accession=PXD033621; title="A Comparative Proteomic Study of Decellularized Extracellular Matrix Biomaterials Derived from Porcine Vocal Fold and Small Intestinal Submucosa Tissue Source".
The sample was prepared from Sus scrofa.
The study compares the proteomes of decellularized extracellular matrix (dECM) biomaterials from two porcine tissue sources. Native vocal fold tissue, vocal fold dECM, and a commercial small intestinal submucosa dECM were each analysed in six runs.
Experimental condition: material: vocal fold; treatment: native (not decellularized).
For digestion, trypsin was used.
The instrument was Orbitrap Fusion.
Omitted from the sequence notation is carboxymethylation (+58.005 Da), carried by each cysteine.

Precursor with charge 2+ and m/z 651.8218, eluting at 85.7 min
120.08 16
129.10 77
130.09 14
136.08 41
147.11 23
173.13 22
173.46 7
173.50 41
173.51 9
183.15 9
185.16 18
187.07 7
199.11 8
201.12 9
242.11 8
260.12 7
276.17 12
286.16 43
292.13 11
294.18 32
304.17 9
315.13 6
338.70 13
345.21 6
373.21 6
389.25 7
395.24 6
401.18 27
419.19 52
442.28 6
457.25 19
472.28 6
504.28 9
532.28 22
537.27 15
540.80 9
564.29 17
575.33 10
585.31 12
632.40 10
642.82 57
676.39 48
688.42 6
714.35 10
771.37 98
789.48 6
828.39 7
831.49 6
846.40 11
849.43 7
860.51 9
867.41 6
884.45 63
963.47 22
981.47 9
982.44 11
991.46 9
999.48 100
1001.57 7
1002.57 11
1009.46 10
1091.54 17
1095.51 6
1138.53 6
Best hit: [Formyl]-FKDLGEQYFK (prob. 0.90)
Modifications: formylation on the N-terminus
Formula: C62H87N13O18
Monoisotopic mass: 1301.6292 Da
Error: -0.1 ppm
Matched intensity: 69%
Bonds covered: 9 of 9
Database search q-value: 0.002
What each peak is:
120.08	imm(F)
129.10	y1-H2O
130.09	y1-NH3
136.08	imm(Y)
147.11	y1
187.07	internal-GE
276.17	a2
286.16	b2-H2O
292.13	internal-QY
294.18	y2
304.17	b2
315.13	internal-GEQ
401.18	b3-H2O
419.19	b3
457.25	y3
504.28	a4
532.28	b4
564.29	y9^2
585.31	y4
642.82	prec-H2O^2
714.35	y5
771.37	y6
828.39	b7-H2O
846.40	b7
884.45	y7
981.47	y8-H2O
982.44	y8-NH3
991.46	b8-H2O
999.48	y8
1009.46	b8
1138.53	b9-H2O